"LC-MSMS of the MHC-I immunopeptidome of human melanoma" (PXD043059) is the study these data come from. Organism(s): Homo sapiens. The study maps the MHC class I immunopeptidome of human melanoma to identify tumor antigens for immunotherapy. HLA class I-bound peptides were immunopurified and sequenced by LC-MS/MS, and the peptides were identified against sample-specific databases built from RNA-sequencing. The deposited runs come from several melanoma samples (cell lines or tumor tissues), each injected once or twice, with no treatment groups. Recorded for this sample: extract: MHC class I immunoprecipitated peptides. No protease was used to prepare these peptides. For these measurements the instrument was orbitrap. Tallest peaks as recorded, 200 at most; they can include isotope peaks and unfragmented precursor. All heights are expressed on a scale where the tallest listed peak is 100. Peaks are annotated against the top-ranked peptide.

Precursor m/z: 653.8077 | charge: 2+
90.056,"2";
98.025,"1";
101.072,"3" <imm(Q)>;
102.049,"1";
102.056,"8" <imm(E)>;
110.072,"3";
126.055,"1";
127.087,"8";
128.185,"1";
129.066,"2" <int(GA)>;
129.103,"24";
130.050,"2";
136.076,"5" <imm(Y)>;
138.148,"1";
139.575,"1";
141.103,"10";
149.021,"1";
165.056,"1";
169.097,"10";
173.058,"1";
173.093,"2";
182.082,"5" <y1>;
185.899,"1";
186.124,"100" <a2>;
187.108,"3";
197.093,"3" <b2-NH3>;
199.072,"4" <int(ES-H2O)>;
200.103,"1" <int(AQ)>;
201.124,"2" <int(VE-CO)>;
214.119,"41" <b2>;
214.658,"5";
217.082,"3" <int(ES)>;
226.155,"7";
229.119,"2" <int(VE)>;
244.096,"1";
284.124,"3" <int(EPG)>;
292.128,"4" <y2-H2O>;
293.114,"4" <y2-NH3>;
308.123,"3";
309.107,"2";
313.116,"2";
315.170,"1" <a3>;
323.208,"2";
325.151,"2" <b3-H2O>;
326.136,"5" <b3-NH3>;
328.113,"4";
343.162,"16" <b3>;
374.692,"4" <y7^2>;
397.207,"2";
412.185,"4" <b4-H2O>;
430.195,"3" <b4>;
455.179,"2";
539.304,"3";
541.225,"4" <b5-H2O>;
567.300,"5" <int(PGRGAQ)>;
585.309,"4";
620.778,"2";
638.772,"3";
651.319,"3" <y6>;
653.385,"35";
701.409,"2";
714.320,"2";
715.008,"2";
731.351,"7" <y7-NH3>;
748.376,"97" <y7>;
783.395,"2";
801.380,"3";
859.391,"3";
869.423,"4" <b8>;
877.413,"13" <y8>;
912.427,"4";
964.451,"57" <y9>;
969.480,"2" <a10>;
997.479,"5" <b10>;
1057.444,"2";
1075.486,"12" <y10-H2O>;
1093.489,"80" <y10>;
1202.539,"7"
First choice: NVESEPGRGAQY
Probability: 99%
Lower-ranked matches: none
Monoisotopic mass: 1305.5949 Da; Mass error: +4.5 ppm; Intensity explained: 74%; Bonds covered: 8 of 11; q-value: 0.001; Protein: Large ribosomal subunit protein uL2m (MRPL2, Q5T653); Location: 195-206; Protein's organism: Homo sapiens; Precursor neutral mass: 1305.601 Da